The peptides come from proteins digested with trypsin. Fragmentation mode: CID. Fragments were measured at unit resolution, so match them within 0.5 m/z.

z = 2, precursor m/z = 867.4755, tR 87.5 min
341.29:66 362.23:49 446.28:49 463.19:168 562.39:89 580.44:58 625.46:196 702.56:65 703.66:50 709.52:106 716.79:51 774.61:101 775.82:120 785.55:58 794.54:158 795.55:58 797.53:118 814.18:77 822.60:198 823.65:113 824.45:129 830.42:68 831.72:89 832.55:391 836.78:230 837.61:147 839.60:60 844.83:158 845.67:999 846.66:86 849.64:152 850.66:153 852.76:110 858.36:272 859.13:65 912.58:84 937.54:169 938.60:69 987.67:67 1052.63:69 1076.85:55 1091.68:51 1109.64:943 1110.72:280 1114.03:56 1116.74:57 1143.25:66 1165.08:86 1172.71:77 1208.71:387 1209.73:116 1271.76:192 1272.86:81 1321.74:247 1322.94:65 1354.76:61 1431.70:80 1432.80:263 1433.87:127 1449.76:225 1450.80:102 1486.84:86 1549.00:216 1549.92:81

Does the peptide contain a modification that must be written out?
Affirmative: carbamidomethylation on the N-terminus.

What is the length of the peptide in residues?
It has 15 residues.

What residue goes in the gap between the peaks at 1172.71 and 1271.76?
Gap: 99.05 | Match: valine (V) | Residue mass: 99.07

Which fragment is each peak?
y3 +NTK at 362.23; y4 +T at 463.19; y5 +V at 562.39; y6 +F at 709.52; y7 +L at 822.60; y8 +D at 937.54; y9 +D at 1052.63; y10 +G at 1109.64; y11 +V at 1208.71; y12 +L at 1321.74; y13 +Q at 1449.76; y14 +V at 1549.00; b5 at 625.46; b7 +GD at 797.53; b8 +D at 912.58; b10 +LF at 1172.71; b11 +V at 1271.76; b13 +TN at 1486.84; b14++ +T at 794.54; y4-NH3 at 446.28; y10-H2O at 1091.68; y13-H2O at 1431.70; y13-NH3 at 1432.80; b12-H2O at 1354.76; precursor-H2O++ at 858.36; y7 isotope at 823.65; y8 isotope at 938.60; y10 isotope at 1110.72; y11 isotope at 1209.73; b11 isotope at 1272.86; y13-NH3 isotope at 1433.87; y13 isotope at 1450.80; y14 isotope at 1549.92

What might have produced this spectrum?
(cam)-KVQLVGDDLFVTNTK
How sure: 85%
Also possible: other (prob. 15%)